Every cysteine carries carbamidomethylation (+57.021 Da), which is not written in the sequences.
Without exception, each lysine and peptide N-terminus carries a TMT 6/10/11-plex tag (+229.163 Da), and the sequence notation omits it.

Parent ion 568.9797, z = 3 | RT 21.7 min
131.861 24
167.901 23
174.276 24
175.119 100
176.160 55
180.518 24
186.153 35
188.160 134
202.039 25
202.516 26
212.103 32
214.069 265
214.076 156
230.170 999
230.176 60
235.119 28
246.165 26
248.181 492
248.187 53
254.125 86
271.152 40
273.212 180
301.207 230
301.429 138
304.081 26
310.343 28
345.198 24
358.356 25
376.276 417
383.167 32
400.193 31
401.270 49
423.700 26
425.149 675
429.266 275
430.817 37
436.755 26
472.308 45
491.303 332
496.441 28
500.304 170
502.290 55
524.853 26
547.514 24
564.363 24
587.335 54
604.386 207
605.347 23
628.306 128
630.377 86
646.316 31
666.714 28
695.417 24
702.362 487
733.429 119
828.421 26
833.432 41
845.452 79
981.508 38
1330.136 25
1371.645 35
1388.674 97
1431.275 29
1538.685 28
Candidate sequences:
  AQASDNREIDK: 0.99
PTMs: only the fixed ones
Calculated mass: 1703.9208 Da
Mass error: -2.1 ppm
Explained intensity: 51%
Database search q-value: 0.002
Fragment annotation:
| m/z | ion |
|---|---|
| 230.17 | tag ion |
| 273.21 | a1 |
| 301.21 | b1 |
| 376.28 | y1 |
| 400.19 | internal NRE |
| 401.27 | a2 |
| 429.27 | b2 |
| 436.76 | y5-NH3^2+ |
| 472.31 | a3 |
| 491.30 | y2 |
| 500.30 | b3 |
| 502.29 | y6^2+ |
| 587.34 | b4 |
| 604.39 | y3 |
| 702.36 | b5 |
| 733.43 | y4 |

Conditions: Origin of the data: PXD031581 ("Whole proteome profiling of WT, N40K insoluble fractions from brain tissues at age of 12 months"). Derived from Mus musculus. Experimental condition: run type: fraction series; material: hippocampus; time: 12 months of age; extract: RIPA-insoluble fraction (8 M urea, 2% SDS); tmt mix: wild type and N40K transgenic; fraction: 25. The digest was prepared with trypsin. Spectra from Q Exactive HF, fragmentation method HCD.